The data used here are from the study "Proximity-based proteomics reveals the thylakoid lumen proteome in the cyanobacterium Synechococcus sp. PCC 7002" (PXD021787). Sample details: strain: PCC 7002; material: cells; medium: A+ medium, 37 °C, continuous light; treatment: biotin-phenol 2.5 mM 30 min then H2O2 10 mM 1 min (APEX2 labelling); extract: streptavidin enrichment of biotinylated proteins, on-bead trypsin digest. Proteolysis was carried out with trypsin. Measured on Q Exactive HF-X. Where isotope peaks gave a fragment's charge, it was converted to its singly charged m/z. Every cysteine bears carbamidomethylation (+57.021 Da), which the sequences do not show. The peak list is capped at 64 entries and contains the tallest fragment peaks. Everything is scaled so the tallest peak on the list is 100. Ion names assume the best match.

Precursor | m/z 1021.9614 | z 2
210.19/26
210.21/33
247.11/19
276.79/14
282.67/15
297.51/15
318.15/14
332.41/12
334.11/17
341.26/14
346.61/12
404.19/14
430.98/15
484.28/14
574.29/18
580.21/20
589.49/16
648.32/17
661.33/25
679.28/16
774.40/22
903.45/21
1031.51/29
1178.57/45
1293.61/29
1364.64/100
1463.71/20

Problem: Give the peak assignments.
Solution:
  404.19 y3 +NDR
  574.29 y5 +GI
  661.33 y6 +S
  774.40 y7 +I
  903.45 y8 +E
  1031.51 y9 +Q
  1178.57 y10 +F
  1293.61 y11 +D
  1364.64 y12 +A
  1463.71 y13 +V
  247.11 b2 +VM(ox)
  318.15 b3 +A
  580.21 b5 +M(ox)D
  679.28 b6 +V
  334.11 internal AM(ox)D

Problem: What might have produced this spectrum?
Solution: VM(ox)AM(ox)DVADFQEISGINDR [0.99]